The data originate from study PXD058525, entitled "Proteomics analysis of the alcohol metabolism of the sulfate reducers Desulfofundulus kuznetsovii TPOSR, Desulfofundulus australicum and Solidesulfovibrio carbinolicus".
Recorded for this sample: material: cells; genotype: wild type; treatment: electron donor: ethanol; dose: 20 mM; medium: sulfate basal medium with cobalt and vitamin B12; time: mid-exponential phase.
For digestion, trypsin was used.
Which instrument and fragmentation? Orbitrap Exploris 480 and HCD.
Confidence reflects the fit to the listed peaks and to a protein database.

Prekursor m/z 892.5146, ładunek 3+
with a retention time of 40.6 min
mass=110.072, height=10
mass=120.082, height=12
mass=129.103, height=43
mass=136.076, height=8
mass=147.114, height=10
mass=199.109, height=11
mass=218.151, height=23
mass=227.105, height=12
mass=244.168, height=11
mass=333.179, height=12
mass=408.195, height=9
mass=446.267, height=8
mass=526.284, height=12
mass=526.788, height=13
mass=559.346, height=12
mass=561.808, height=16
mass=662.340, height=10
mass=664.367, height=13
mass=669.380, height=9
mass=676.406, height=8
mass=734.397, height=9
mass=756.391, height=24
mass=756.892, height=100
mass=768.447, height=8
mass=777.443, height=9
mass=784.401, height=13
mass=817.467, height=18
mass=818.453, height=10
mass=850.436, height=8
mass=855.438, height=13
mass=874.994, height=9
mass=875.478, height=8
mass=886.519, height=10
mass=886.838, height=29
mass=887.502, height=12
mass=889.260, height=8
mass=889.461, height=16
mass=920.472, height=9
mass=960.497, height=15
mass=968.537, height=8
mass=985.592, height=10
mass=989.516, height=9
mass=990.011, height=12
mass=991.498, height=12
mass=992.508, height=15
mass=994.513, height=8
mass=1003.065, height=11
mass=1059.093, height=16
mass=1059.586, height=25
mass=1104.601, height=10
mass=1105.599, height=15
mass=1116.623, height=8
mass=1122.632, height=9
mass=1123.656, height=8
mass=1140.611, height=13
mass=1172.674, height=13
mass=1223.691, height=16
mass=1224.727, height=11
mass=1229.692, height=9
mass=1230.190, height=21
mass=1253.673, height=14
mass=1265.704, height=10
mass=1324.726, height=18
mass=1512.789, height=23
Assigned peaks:
110.072	Imm-H
129.103	y1-H2O
147.114	y1
218.151	y2
333.179	y3
446.267	y4
526.284	b10-H2O++
526.788	b10-H2O++ isotope
559.346	y5
561.808	b11-H2O++
669.380	b6
676.406	y12++
768.447	y14++
777.443	b15++
784.401	b7
855.438	b8
886.519	precursor-H2O+++
886.838	precursor-NH3+++
985.592	y9
1059.093	b20++
1059.586	y20-NH3++
1122.632	y10
1140.611	b11
1223.691	y11
1229.692	b23++
1230.190	b23++ isotope
1253.673	b12
1324.726	b13
Suggested sequence: RAELAQDAITALAKTHEALILLDAK (firm, 99%)
Mods: none; Chemical formula: C118H203N33O37; Theoretical neutral mass: 2674.5018 Da; Precursor mass error: +7.5 ppm; Backbone bonds with an ion: 14 of 24; Observed mass: 2674.522 Da